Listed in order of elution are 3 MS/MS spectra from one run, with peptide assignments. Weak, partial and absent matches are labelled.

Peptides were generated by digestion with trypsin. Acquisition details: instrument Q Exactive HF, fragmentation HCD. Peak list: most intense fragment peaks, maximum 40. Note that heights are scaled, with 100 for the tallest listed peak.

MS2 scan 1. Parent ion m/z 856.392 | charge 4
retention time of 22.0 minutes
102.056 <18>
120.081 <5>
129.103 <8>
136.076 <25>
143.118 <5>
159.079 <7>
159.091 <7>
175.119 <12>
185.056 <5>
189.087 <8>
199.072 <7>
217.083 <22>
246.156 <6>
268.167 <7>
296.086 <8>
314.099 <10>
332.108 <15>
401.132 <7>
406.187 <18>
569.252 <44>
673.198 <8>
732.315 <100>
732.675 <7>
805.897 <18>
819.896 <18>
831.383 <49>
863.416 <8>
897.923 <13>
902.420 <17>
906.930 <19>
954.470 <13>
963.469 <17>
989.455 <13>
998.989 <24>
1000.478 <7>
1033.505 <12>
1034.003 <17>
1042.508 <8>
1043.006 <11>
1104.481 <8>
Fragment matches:
| m/z | ion |
|---|---|
| 175.119 | y1 +R |
| 246.156 | y2 +A |
| 406.187 | y3 +C[Carbamidomethyl] |
| 569.252 | y4 +Y |
| 732.315 | y5 +Y |
| 831.383 | y6 +V |
| 902.420 | y7 +A |
| 989.455 | y8 +S |
| 1104.481 | y9 +D |
| 963.469 | b10 |
| 268.167 | b3-H2O |
| 189.087 | int. TS |
| 199.072 | int. DT-H2O |
| 217.083 | int. DT |
| 314.099 | int. SED-H2O |
| 332.108 | int. SED |
| 102.056 | E immonium |
| 136.076 | Y immonium |
Interpretation: ATLTVDTSSSTAYM[Oxidation]ELNSLTSEDSAVYYC[Carbamidomethyl]AR
Conf.: strong, 85%
Modifications: oxidation on M14 and carbamidomethylation on C29
Molecular formula: C143H224N36O57S2
Measured neutral mass: 3421.539 Da

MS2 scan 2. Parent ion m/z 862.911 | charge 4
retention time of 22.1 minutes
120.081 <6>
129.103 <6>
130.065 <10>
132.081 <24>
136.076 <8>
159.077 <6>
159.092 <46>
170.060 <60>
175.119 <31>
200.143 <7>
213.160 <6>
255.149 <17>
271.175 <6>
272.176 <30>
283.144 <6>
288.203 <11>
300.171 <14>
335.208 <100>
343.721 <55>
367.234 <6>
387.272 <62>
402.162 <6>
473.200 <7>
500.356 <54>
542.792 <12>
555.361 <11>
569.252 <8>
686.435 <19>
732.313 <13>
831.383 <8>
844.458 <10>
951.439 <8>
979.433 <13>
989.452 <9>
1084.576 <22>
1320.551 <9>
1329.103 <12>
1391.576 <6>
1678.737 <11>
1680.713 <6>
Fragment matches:
| m/z | ion |
|---|---|
| 175.119 | y1 +R |
| 569.252 | y4 +YC[Carbamidomethyl]A |
| 732.313 | y5 +Y |
| 831.383 | y6 +V |
| 989.452 | y8 +SA |
| 1320.551 | y11 +SED |
| 136.076 | Y immonium |
Interpretation: ATLTVDKSSSTAYM[Oxidation]QLNSLTSEDSAVYYC[Carbamidomethyl]AR
Conf.: very weak, 25%
Next best: ATLTADKSSSTAYMELRSLTSEDSAVYYC[Carbamidomethyl]AR with an M+1 precursor, very weak, 20%; ATLTVDKSSSTAYMQ[Deamidated]LKSLTSEDSAVYYC[Carbamidomethyl]AR with an M+1 precursor, very weak, 10%
Measured neutral mass: 3447.615 Da

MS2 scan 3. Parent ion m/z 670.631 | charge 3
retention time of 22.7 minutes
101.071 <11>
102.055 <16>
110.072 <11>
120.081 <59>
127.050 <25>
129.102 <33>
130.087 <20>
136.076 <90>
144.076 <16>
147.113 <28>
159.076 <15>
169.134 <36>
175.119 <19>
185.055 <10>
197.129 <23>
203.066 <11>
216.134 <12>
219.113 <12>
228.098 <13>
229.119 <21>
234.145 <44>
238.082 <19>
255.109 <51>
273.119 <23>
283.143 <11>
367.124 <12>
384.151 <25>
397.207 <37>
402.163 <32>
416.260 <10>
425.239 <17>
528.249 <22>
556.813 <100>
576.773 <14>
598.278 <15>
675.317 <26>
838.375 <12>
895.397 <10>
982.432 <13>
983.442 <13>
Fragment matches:
| m/z | ion |
|---|---|
| 147.113 | y1 +K |
| 234.145 | y2 +S |
| 397.207 | y3 +Y |
| 528.249 | y4 +M |
| 675.317 | y5 +F |
| 838.375 | y6 +Y |
| 982.432 | y8 +GS |
| 273.119 | b2 +[Carbamidomethyl]-NT |
| 402.163 | b3 +E |
| 598.278 | b5 +PV |
| 129.102 | y1-H2O |
| 130.087 | y1-NH3 |
| 216.134 | y2-H2O |
| 255.109 | b2-H2O |
| 384.151 | b3-H2O |
| 144.076 | a1 |
| 169.134 | int. PV-CO |
| 185.055 | int. DS-H2O |
| 197.129 | int. PV |
| 203.066 | int. DS |
| 229.119 | int. LD |
| 425.239 | int. PVLD |
| 102.055 | E immonium |
| 120.081 | F immonium |
| 136.076 | Y immonium |
| 983.442 | y8 iso1 |
Interpretation: [Carbamidomethyl]-NTEPVLDSDGSYFMYSK
Conf.: moderate, 70%
Measured neutral mass: 2008.871 Da